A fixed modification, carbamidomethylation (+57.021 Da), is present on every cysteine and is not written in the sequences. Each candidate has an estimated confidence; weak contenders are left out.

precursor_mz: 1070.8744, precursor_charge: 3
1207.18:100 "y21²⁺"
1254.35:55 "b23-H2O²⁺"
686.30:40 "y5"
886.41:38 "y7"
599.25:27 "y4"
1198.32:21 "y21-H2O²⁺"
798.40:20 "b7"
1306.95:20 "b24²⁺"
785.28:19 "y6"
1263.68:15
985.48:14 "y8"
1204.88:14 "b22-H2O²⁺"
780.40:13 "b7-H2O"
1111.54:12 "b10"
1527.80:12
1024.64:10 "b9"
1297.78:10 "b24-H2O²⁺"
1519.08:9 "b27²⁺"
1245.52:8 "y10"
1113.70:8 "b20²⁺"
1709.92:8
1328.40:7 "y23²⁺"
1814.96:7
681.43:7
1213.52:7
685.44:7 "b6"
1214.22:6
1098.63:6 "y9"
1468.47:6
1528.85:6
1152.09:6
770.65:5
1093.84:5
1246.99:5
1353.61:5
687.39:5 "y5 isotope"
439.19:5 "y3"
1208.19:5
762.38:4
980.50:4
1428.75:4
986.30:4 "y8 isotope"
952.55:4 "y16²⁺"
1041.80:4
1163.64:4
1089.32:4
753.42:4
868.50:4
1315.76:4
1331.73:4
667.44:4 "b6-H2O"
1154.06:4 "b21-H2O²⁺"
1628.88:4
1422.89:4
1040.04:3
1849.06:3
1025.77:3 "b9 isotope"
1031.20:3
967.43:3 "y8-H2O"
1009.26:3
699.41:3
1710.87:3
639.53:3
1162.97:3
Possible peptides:
1) VTLELELPESPVNQDLGMFLVTVSCYTR | 99%
Modifications: only the fixed ones
Theoretical neutral mass: 3209.5988 Da
Precursor error: +0.8 ppm
Matched intensity: 73%
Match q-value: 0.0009
Neutral mass: 3209.601 Da

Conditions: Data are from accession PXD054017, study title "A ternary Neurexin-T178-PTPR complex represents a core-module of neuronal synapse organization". The study's record names Mus musculus and Rattus norvegicus. Enzymatic digestion was performed using trypsin. Which fragmentation method? CID. Fragments were measured at unit resolution, so match them within 0.5 m/z.